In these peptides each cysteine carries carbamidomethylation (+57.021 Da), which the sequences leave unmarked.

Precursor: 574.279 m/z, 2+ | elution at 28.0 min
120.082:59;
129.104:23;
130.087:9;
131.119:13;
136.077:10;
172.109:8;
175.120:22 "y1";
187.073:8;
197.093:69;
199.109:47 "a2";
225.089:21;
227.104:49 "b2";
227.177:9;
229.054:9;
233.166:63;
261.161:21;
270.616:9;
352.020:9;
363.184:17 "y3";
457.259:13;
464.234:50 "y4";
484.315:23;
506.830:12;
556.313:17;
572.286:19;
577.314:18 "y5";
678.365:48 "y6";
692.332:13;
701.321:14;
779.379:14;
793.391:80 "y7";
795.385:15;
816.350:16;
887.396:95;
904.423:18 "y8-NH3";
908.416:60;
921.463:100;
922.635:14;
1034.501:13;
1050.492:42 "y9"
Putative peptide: PEQDTLTGMR 99%
Formula: C46H78N14O18S
Cleavages seen: 8 of 9
From protein: Mesoderm induction early response protein 2 (MIER2, Q8N344)
Taxon: Homo sapiens
Observed mass: 1146.543 Da

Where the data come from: Sample source (organism): Homo sapiens. The sample was digested using trypsin. Fragmentation used: HCD.